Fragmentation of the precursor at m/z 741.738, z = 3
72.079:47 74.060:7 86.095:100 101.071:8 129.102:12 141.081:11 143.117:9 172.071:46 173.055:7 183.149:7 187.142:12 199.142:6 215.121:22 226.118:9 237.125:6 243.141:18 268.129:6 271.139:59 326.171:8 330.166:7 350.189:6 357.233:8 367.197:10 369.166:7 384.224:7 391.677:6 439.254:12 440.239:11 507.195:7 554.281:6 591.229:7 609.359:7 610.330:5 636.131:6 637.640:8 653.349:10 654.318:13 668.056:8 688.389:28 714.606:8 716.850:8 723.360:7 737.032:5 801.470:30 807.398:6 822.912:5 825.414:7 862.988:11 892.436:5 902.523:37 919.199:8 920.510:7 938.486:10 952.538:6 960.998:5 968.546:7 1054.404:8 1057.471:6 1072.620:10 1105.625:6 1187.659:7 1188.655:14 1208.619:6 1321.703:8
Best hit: GNVLDPLDIVDGITLDALLEK - very high
Modifications: none
Molecular formula: C99H167N23O34
Explained intensity: 62%
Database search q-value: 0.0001
Organism: Pseudomonas taiwanensis
Neutral mass: 2222.192 Da
Explained peaks:
| m/z | ion |
|---|---|
| 74.060 | y1 2+ |
| 688.389 | y6 |
| 801.470 | y7 |
| 902.523 | y8 |
| 1072.620 | y10 |
| 1187.659 | y11 |
| 862.988 | y16 2+ |
| 920.510 | y17 2+ |
| 172.071 | b2 |
| 271.139 | b3 |
| 384.224 | b4 |
| 1208.619 | b12 |
| 1321.703 | b13 |
| 129.102 | y1-H2O |
| 968.546 | y18-NH3 2+ |
| 367.197 | b4-NH3 |
| 807.398 | b8-NH3 |
| 243.141 | a3 |
| 173.055 | internal-DG |
| 326.171 | internal-LDP |
| 330.166 | internal-TLD |
| 439.254 | internal-LDPL |
| 653.349 | internal-PLDIVD |
| 72.079 | immonium V |
| 86.095 | immonium L/I |

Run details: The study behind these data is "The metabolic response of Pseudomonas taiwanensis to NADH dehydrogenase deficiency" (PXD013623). The sample is from Pseudomonas taiwanensis. Conditions of this sample: strain: VLB120; material: cells. Proteins were subjected to digestion with trypsin. Instrument | 6550 iFunnel Q-TOF LC/MS.